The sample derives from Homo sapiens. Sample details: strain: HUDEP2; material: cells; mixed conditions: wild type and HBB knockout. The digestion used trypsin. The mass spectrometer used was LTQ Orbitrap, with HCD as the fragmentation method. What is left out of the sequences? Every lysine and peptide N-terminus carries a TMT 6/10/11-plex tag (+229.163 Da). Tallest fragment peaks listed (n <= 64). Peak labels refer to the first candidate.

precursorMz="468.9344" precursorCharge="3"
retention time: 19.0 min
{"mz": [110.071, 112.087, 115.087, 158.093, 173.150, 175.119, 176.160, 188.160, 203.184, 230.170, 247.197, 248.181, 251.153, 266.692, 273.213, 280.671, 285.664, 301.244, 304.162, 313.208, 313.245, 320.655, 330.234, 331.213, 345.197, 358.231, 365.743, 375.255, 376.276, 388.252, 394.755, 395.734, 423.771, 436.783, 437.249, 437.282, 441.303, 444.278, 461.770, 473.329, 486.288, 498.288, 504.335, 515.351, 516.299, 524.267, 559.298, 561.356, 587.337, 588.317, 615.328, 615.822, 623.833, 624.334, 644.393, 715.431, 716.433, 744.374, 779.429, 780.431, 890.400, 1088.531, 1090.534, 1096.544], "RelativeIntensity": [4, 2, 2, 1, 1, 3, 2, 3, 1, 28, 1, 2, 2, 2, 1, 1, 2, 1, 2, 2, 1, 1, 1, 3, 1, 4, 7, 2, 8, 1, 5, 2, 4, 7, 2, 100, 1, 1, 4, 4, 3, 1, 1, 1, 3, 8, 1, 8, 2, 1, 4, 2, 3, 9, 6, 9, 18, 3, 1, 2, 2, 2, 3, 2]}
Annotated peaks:
376.276,y1+ +K
266.692,y2++ +R
331.213,y3++ +E
395.734,y4++ +E
358.231,b1+ +Q
486.288,b2+ +Q
615.328,b3+ +E
744.374,b4+ +E
515.351,y2-NH3+
644.393,y3-NH3+
330.234,a1+
587.337,a3+
112.087,R-NH3 immonium
230.170,cleaved tag
Peptide candidates:
#1 QQEEERK [moderate, 65%]
#2 QQEEEKR [very weak, 25%]
Neutral mass: 1403.781 Da